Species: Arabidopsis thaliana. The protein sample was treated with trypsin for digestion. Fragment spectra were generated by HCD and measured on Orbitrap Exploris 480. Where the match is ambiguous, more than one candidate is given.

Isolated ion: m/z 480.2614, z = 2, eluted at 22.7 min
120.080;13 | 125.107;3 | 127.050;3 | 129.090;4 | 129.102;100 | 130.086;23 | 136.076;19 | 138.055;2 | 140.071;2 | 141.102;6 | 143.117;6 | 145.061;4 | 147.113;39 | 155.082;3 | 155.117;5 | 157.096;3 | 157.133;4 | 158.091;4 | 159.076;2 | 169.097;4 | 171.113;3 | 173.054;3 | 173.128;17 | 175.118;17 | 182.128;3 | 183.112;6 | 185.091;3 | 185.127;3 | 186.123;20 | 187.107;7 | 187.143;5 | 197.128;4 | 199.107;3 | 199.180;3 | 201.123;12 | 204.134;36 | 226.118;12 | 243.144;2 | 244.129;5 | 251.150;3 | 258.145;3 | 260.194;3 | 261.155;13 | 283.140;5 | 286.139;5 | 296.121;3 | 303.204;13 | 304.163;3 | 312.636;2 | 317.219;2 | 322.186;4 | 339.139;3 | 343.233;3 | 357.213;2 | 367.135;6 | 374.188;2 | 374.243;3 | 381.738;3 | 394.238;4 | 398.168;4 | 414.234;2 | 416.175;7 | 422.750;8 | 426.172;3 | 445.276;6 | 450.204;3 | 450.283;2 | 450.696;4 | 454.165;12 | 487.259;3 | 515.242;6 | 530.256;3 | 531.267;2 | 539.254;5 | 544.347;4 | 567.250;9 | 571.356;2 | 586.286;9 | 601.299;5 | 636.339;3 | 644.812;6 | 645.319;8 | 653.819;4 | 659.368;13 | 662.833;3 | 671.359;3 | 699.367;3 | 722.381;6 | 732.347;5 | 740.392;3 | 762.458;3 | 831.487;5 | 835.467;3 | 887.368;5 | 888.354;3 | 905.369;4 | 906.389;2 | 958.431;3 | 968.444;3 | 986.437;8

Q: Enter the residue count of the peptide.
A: 9 residues in total.

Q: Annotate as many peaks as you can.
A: 147.113 y1 +K; 261.155 y2 +N; 374.243 y3 +L; 445.276 y4 +A; 544.347 y5 +V; 659.368 y6 +D; 394.238 y7 2+ +K; 422.750 y8 2+ +G; 173.054 b2 +DG; 416.175 b4 +KD; 515.242 b5 +V; 586.286 b6 +A; 699.367 b7 +L; 129.102 y1-H2O; 130.086 y1-NH3; 243.144 y2-H2O; 244.129 y2-NH3; 357.213 y3-NH3; 414.234 y8-NH3 2+; 283.140 b3-H2O; 398.168 b4-H2O; 145.061 a2; 286.139 internal DVA

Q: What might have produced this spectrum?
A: {"DGKDVALNK": "very strong, 99%"}

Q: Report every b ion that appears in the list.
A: b2, b4, b5, b6 and b7.